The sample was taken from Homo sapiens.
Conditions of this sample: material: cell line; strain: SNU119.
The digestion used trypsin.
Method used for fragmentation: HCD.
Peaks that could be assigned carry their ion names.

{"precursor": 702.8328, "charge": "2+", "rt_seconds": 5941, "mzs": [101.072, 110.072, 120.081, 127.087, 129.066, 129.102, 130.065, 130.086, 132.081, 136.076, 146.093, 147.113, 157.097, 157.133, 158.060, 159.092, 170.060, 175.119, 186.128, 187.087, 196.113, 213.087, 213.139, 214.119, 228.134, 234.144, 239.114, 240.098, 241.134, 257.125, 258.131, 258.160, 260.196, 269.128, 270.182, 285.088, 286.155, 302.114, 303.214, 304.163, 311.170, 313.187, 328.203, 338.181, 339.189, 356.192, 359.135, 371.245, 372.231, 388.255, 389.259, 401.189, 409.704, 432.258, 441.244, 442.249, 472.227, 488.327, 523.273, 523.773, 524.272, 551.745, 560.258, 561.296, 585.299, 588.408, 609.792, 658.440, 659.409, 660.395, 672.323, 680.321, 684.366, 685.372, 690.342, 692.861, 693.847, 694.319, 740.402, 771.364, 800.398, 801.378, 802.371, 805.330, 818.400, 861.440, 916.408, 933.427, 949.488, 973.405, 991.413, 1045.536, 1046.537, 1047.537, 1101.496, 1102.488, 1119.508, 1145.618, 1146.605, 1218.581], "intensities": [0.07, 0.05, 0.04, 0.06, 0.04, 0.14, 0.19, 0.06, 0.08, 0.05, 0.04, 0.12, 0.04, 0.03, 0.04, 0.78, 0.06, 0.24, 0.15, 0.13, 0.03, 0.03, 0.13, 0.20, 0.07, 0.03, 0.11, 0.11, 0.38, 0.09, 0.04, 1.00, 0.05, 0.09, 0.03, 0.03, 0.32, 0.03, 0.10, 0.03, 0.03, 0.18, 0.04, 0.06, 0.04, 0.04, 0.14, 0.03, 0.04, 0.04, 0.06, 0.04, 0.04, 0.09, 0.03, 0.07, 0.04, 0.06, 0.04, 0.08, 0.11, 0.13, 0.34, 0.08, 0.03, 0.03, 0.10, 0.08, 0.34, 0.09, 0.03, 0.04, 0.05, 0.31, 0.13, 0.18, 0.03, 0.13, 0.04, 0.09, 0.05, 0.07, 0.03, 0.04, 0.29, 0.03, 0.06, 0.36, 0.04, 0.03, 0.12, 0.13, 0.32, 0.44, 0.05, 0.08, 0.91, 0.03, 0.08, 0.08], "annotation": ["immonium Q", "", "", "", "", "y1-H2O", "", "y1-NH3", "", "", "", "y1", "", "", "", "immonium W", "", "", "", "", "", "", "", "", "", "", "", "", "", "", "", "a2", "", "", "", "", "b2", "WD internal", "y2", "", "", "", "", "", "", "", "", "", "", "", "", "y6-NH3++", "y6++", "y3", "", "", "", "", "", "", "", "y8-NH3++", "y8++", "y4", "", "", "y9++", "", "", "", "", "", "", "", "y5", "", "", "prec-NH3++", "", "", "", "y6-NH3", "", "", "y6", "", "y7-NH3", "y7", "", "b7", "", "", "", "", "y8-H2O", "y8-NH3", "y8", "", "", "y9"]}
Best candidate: WVWDQEEERK
Confidence: firm
Could also be: none
Chemical formula: C63H89N17O20; Calculated mass: 1403.6470 Da; From protein: LIM domain only protein 7 (LMO7, Q8WWI1); Neutral mass: 1403.651 Da; Order not shown by the fragments: none